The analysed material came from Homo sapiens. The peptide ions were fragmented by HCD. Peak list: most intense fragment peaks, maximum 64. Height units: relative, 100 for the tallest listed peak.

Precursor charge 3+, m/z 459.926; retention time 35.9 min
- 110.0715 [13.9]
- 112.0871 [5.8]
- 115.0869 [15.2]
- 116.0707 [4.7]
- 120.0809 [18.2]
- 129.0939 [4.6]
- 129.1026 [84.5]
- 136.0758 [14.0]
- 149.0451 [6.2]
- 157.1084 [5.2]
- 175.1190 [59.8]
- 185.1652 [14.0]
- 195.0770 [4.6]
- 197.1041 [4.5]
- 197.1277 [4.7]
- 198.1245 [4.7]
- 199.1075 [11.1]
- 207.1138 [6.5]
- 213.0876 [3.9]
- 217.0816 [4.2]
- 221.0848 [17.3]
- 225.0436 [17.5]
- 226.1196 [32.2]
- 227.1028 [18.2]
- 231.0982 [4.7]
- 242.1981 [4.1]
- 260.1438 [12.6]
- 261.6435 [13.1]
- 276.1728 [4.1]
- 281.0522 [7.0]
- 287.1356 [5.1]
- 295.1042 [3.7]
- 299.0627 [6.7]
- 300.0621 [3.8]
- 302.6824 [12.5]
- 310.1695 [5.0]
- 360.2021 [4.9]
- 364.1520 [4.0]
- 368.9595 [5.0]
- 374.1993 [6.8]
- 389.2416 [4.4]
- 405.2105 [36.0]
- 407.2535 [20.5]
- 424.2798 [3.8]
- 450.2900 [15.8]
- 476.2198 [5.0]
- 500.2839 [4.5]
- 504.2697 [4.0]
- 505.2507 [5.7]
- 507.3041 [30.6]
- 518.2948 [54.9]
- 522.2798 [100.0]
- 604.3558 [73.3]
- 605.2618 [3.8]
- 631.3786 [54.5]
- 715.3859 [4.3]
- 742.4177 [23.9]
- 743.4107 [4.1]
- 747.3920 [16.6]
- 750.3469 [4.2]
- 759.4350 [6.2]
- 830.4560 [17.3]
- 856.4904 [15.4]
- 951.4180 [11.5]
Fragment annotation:
- 175.1190: y1 +R
- 405.2105: y3 +TE
- 518.2948: y4 +L
- 631.3786: y5 +L
- 759.4350: y6 +Q
- 856.4904: y7 +P
- 407.2535: b3 +RIH
- 522.2798: b4 +D
- 261.6435: b4++
- 310.1695: b5++ +P
- 747.3920: b6 +Q
- 374.1993: b6++
- 157.1084: y1-H2O
- 287.1356: y2-NH3
- 500.2839: y4-H2O
- 742.4177: y6-NH3
- 389.2416: b3-H2O
- 504.2697: b4-H2O
- 505.2507: b4-NH3
- 242.1981: a2
- 198.1245: internal PQ-CO
- 213.0876: internal DP
- 226.1196: internal PQ
- 231.0982: internal TE
- 110.0715: imm H
- 112.0871: imm R-NH3
Suggested sequence: RIHDPQLLTER, very strong, 99%
Mods: none | Monoisotopic mass: 1376.7524 Da | Bonds covered: 7 of 10 | From protein: Aspartate--tRNA ligase, cytoplasmic (DARS1, P14868) | Location: 431-441 | Precursor neutral mass: 1376.756 Da